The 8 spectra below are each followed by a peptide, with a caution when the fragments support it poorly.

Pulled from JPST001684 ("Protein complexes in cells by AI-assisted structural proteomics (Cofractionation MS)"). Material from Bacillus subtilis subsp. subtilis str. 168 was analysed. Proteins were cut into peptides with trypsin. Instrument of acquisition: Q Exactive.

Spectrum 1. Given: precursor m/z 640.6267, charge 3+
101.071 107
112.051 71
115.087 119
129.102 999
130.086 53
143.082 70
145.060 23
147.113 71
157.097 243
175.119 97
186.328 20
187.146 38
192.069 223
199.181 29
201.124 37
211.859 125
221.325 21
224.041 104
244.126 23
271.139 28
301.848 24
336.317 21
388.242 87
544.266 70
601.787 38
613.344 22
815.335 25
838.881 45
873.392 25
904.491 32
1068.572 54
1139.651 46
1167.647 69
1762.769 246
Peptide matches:
#1 KDDDNSDYLC[+71.0371]AYIVSK - toss-up
Observed mass: 1918.858 Da
Peak assignments:
y1-H2O 129.102
y1-NH3 130.086
y1 147.113
b2 244.126
y14^2 838.881

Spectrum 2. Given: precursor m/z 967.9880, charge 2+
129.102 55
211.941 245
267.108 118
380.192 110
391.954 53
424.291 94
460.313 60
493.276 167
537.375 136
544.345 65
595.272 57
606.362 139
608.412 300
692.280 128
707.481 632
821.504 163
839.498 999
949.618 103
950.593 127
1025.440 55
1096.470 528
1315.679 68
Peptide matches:
#1 RTEAEADWHIIDTLHK - toss-up
Observed mass: 1933.961 Da
Peak assignments:
y1-H2O 129.102
y7-H2O 821.504
y7 839.498
b9 1096.470

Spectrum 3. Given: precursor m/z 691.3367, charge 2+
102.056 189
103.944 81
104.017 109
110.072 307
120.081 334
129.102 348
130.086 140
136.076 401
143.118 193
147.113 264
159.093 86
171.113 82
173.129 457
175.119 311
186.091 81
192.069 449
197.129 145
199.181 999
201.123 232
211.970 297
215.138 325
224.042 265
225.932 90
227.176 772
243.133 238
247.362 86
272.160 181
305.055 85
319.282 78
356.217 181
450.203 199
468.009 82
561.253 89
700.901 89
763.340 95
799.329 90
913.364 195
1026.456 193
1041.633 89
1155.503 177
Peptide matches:
#1 LLELNADYC[+71.0371]EK - very likely
Organism: Bacillus subtilis; Observed mass: 1380.659 Da
Peak assignments:
Imm-E 102.056
y1-H2O 129.102
y1-NH3 130.086
Imm-Y 136.076
y1 147.113
a2 199.181
b2 227.176
b3 356.217
y3 450.203
y6 799.329
y7 913.364
y8 1026.456
y9 1155.503

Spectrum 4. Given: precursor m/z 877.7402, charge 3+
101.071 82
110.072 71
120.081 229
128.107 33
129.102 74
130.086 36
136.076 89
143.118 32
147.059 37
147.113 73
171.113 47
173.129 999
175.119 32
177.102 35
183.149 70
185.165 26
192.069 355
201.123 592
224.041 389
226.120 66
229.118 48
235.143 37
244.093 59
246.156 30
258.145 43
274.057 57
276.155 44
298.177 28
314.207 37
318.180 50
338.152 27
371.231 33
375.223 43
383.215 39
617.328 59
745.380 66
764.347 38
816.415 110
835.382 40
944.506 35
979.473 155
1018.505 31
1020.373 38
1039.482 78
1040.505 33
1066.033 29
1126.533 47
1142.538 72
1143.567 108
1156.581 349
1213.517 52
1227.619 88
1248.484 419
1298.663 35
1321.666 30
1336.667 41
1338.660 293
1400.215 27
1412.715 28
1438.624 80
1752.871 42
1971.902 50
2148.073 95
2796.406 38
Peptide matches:
#1 YVSLDQLC[+71.0371]LSPQC[+71.0371]GFASTEEGNK - very likely
Organism: Bacillus subtilis; Observed mass: 2630.199 Da
Peak assignments:
Imm-Q 101.071
Imm-F 120.081
y1-H2O 129.102
y1-NH3 130.086
Imm-Y 136.076
y1 147.113
a2 235.143
y3 318.180
y7 764.347
y8 835.382
y10 1039.482
y11 1213.517
y13 1438.624

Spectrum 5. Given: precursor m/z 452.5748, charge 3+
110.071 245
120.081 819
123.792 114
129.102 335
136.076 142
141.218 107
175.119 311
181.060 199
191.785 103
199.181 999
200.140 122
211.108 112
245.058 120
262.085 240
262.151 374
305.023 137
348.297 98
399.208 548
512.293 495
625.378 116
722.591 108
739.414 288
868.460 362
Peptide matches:
#1 LLNM(+15.99)ENILHSR - near certain
PTMs: oxidation on M4; Calculated monoisotopic mass: 1354.7027 Da; Organism: Bacillus subtilis; Observed mass: 1354.703 Da
Peak assignments:
Imm-H 110.071
y1 175.119
a2 199.181
int(NM(+15.99)) 262.085
y2 262.151
y3 399.208
y4 512.293
y5 625.378
y6 739.414
y7 868.460

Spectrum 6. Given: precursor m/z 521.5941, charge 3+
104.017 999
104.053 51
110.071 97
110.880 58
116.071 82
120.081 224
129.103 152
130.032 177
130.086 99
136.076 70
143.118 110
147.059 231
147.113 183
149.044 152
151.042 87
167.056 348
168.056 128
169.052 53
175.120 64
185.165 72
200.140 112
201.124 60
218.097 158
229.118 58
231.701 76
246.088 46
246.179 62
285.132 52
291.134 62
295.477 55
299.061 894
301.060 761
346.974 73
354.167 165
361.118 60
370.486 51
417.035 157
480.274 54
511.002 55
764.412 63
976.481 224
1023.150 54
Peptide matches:
#1 C[+71.0371]ADLLPDHFSFVK - very likely
Organism: Bacillus subtilis; Observed mass: 1561.760 Da
Peak assignments:
Imm-H 110.071
Imm-F 120.081
y1-H2O 129.103
y1-NH3 130.086
a1 147.059
y1 147.113
a2 218.097
b2 246.088
y2 246.179
b3 361.118
y4 480.274
y6 764.412
y8 976.481

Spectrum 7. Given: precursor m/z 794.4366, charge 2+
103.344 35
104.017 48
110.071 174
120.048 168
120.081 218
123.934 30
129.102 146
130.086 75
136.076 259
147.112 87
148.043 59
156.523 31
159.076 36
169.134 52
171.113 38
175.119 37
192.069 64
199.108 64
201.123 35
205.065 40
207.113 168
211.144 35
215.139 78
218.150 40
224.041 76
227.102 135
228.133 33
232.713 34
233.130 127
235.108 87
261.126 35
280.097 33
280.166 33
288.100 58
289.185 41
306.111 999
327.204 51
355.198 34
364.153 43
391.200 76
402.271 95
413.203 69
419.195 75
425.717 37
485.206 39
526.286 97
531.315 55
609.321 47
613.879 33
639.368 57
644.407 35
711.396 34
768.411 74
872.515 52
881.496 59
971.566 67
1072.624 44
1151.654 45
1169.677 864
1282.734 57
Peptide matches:
#1 TGM(+15.99)LPTVDIIELAAK - near certain
PTMs: oxidation on M3; Calculated monoisotopic mass: 1586.8589 Da; Organism: Bacillus subtilis; Observed mass: 1586.859 Da
Peak assignments:
y1-H2O 129.102
y1-NH3 130.086
y1 147.112
b2 159.076
int(PT-CO) 171.113
int(PT) 199.108
y2-NH3 201.123
int(GM(+15.99)) 205.065
int(LP) 211.144
y2 218.150
int(M(+15.99)L-CO) 233.130
int(M(+15.99)L) 261.126
b3-H2O 288.100
y3 289.185
b3 306.111
b4-CH4SO 355.198
a4 391.200
y4 402.271
int(PTVD) 413.203
b4 419.195
int(PTVDI) 526.286
y5 531.315
int(PTVDII) 639.368
y8 872.515
y10 1072.624
y11 1169.677

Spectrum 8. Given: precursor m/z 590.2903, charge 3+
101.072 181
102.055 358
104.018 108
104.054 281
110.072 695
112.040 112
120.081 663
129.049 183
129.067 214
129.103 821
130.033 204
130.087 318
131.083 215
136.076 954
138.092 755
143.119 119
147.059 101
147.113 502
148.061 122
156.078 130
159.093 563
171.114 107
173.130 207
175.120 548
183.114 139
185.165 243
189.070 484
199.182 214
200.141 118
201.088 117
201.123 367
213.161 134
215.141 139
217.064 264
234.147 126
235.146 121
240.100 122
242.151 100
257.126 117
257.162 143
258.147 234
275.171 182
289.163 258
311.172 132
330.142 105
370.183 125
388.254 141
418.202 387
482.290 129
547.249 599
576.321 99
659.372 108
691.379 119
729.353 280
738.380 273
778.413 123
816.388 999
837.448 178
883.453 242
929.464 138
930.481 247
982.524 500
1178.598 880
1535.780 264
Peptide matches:
#1 [+42.0106]-C[+71.0371]QSNQIVSHFLSHR - very likely
Organism: Bacillus subtilis; Observed mass: 1767.849 Da
Peak assignments:
Imm-Q 101.072
Imm-H 110.072
Imm-F 120.081
y1 175.120
a1 189.070
b1 217.064
int(QSN) 330.142
b9-NH3^2 547.249
y5 659.372
b12^2 729.353
y6-H2O 778.413
y7 883.453
y8 982.524
y13-NH3 1535.780